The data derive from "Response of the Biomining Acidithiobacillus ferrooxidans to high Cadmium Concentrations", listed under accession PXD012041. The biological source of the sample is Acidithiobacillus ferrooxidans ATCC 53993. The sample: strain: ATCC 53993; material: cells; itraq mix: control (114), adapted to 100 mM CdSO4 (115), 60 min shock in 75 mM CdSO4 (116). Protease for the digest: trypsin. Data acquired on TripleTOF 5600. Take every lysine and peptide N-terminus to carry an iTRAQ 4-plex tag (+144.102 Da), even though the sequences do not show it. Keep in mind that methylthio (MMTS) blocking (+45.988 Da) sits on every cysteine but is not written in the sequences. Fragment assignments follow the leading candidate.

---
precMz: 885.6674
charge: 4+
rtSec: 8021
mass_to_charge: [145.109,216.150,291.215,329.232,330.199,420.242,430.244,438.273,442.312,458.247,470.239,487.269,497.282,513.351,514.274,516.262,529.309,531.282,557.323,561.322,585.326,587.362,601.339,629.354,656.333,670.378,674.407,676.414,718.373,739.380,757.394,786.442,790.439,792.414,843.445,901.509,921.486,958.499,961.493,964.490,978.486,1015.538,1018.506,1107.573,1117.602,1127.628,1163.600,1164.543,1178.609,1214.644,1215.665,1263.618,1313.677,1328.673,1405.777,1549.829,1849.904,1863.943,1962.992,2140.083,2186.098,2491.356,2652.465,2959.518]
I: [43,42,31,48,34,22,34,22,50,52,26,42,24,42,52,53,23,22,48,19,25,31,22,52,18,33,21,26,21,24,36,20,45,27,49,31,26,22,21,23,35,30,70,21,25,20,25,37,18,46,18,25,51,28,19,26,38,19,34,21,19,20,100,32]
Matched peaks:
m/z 514.274: y5
m/z 757.394: y8
m/z 961.493: y10
m/z 1018.506: y11
m/z 1214.644: y13
m/z 1328.673: y14
m/z 216.150: b1
m/z 516.262: b3
m/z 629.354: b4
m/z 792.414: b5
m/z 978.486: b7
m/z 1164.543: b9
m/z 1263.618: b10
m/z 739.380: y8-H2O
m/z 656.333: y14-NH3++
m/z 145.109: whole tag
Possible sequences:
  ANWLYADADVYTNGQGTQVNPVGGFTAAGPQGR (confidence 90%)
Chemical formula: C153[13C]3H231N44[15N]O50
Calculated mass: 3538.6987 Da
Error: -16.4 ppm
Residues whose order the peaks leave open: N2-W3, A6-D7, A8-D9, Y11-V19, P21-V22, G24-F25, T26-A28, G29-R33